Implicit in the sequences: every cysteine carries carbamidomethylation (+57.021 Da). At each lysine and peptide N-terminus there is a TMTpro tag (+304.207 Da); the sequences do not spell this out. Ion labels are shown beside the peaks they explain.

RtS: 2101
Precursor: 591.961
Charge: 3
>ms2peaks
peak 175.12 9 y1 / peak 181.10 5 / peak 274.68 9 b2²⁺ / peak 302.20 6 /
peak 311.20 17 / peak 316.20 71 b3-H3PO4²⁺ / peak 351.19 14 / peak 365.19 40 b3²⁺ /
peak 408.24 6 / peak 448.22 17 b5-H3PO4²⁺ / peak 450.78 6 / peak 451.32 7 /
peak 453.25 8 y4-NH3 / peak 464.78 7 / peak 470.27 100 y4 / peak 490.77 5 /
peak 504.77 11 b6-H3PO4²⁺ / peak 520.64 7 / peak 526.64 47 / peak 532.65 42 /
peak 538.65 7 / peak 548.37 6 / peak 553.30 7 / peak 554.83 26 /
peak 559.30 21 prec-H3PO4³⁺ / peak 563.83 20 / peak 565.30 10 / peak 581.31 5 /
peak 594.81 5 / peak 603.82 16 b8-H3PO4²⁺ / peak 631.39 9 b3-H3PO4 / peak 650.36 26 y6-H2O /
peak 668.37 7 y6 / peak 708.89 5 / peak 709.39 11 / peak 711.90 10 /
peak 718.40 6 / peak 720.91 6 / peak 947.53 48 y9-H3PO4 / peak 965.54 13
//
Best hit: SRT(+79.97)PS(+79.97)LPTPPTR [low, 60%]; or SRT(+79.97)PSLPT(+79.97)PPTR [very low, 35%]
Too few site-determining ions to place the modification firmly.
From protein: Microtubule-associated protein tau (Mapt, P10637)
Species: Mus musculus
Neutral mass: 1772.861 Da

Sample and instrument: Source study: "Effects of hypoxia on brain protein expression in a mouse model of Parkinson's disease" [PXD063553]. Organism: Mus musculus. Peptides were produced with trypsin as the protease. Fragmentation type: HCD.